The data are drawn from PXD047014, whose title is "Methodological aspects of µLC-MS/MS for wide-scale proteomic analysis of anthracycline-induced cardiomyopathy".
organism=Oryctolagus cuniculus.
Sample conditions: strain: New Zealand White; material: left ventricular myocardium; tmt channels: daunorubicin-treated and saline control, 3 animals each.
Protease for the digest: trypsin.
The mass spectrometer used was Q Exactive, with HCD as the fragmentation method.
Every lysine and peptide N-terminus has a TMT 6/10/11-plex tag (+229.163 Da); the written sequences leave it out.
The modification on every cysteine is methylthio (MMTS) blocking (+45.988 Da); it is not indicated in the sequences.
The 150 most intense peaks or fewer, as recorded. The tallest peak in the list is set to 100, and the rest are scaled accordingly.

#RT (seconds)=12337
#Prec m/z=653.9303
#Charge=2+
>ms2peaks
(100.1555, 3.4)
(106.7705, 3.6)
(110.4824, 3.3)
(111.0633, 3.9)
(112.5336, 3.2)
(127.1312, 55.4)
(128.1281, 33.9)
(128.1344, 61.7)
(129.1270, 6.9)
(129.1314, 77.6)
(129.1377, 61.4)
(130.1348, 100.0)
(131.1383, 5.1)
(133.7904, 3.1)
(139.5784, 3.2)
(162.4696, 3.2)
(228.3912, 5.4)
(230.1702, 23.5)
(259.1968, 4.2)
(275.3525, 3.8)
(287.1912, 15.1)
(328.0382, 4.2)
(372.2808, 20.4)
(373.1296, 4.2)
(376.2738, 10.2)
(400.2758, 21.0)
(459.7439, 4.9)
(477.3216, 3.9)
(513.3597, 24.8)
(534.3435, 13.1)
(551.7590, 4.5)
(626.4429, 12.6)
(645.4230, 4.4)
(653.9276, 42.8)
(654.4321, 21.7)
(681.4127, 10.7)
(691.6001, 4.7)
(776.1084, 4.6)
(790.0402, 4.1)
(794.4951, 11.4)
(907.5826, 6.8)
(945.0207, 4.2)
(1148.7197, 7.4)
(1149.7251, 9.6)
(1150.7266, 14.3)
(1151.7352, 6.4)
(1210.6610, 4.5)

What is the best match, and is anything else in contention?
GILLFGTK
Estimated confidence: 99%

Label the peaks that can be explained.
ion	m/z
reporter	130.1348
reporter	129.1314
reporter	128.1344
reporter	129.1377
reporter	127.1312
p++	653.9276
reporter	128.1281
b3	513.3597
intact tag	230.1702
p++ M+1	654.4321
b2	400.2758
a2	372.2808
b1	287.1912
y3	534.3435
b4	626.4429
y5	794.4951
y4	681.4127
y1	376.2738
reporter	129.1270
y6	907.5826
reporter	131.1383
a1	259.1968
y2	477.3216